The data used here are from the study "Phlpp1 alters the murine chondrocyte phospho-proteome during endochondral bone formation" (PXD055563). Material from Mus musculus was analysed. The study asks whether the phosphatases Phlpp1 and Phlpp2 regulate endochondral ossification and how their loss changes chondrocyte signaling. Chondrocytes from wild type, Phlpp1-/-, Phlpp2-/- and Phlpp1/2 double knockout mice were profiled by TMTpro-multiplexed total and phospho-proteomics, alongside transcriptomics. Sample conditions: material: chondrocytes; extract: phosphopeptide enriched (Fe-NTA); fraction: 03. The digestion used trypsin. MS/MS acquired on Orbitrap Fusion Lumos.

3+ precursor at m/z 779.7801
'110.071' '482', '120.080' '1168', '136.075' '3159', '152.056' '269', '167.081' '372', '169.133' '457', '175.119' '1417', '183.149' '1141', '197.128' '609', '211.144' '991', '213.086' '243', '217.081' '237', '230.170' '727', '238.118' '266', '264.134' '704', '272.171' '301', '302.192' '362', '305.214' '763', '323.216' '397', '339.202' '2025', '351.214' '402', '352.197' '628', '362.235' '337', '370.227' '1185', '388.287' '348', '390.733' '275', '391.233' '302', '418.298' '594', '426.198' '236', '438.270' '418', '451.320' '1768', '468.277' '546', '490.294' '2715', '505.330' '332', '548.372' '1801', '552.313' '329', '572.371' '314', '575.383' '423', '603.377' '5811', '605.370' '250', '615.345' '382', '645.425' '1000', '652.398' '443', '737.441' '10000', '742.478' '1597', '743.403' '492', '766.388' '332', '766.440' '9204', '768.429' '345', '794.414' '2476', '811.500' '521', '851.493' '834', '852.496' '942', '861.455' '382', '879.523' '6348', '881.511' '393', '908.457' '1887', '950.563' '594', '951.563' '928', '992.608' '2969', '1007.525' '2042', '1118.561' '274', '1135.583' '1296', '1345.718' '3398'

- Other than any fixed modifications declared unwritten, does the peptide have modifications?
  Yes. Modification list: a TMTpro tag on the N-terminus.

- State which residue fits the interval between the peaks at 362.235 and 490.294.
  The observed gap, 128.059, agrees with the residue mass of glutamine (Q), 128.059.

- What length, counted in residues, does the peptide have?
  A total of 18 residues.

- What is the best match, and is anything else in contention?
  1. [+304.2071]-GQIYILPIQVNPVNDPPR (99%)

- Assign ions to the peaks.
  b4 at 766.440, b5 at 879.523, b3 at 603.377, y12 at 1345.718, immonium Y at 136.075, b6 at 992.608, b2 at 490.294, y7 at 794.414, y9 at 1007.525, internal PIQ at 339.202, y8 at 908.457, y1 at 175.119, y10 at 1135.583, internal LP-CO at 183.149, internal LP at 211.144, whole tag at 305.214, y3-NH3 at 352.197, internal PV at 197.128, internal PV-CO at 169.133, a3 at 575.383, internal PIQV at 438.270, y3-H2O at 351.214, b1 at 362.235, internal PIQVN at 552.313, y2 at 272.171, y10-NH3 at 1118.561, internal DP at 213.086, internal PVND at 426.198

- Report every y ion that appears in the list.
  y1, y2, y7, y8, y9, y10 and y12.

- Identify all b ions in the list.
  b1, b2, b3, b4, b5 and b6.